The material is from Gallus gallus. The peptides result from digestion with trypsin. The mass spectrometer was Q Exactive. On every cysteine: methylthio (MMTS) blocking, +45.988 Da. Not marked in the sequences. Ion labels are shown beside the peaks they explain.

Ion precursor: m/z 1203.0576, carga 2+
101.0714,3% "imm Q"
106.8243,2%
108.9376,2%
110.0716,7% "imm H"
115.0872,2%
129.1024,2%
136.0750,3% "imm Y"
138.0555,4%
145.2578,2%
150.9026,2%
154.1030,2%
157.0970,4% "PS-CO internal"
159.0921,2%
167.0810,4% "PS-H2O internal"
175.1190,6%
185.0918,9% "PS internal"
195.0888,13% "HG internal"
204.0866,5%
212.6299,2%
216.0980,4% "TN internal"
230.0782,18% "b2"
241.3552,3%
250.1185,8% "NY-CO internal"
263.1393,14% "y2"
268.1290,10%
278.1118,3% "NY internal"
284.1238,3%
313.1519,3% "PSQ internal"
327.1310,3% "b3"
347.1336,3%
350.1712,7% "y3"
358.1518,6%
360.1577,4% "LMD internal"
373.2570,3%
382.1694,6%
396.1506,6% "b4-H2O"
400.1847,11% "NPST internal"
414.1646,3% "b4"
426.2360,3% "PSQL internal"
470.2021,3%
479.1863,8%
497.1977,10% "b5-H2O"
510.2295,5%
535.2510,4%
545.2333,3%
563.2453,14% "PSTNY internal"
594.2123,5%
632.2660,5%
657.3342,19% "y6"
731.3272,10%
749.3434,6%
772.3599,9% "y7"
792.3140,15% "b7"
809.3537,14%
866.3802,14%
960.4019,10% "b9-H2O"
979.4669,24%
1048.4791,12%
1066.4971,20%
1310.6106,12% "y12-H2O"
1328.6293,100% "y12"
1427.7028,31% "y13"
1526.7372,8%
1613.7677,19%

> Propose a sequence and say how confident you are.
DNPSTNYSVVPSQLMDHGISPF
Assignment confidence: high
Alternative assignments: none close

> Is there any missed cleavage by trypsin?
There are none.